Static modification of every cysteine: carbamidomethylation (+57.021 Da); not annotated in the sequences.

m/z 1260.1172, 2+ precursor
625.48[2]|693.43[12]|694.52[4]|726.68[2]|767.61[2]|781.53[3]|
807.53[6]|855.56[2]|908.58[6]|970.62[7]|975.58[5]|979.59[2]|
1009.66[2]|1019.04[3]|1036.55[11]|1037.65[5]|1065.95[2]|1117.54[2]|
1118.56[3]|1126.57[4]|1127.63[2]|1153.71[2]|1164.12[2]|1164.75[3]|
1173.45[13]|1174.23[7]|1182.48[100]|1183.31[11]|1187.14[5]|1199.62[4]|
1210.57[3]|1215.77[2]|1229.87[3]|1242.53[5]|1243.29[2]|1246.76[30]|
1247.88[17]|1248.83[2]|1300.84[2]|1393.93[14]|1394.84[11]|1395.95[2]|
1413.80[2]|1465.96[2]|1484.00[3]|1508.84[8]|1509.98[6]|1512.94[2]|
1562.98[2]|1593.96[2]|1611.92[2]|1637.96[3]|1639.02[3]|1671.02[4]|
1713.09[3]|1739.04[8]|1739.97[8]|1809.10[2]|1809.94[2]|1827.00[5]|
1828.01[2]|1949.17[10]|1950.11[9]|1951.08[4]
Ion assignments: 693.43: y6; 807.53: y7 +N; 908.58: y8 +T; 979.59: y9 +A; 1036.55: y10 +G; 1246.76: y12 +PL; 1393.93: y13 +F; 1508.84: y14 +D; 1637.96: y15 +E; 1739.04: y16 +T; 1949.17: y18 +PI; 1182.48: y22++; 781.53: b8; 1126.57: b11 +TED; 1484.00: b14 +FPL; 1611.92: b16 +GA; 1713.09: b17 +T; 1827.00: b18 +N; 1229.87: y12-NH3; 1173.45: y22-H2O++; 1593.96: b16-H2O; 694.52: y6 13C; 1037.65: y10 13C; 1127.63: b11 13C; 1247.88: y12 13C; 1394.84: y13 13C; 1509.98: y14 13C; 1639.02: y15 13C; 1739.97: y16 13C; 1828.01: b18 13C; 1950.11: y18 13C
ID: GVPETSPITEDFPLGATNPYGQTK [99%]
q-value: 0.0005; Source protein: UDP-glucose 4-epimerase (galE, P55180); Residues: 129-152; Taxon: Bacillus subtilis; Residues whose order the peaks leave open: G1-V2, P3-S6, P7-I8, P13-L14, P19-K24

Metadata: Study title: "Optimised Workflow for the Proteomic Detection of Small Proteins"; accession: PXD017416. The sample comes from Bacillus subtilis subsp. subtilis str. 168. Digested with trypsin. Fragmentation method: CID. Expect fragment mass errors of up to 0.5 m/z.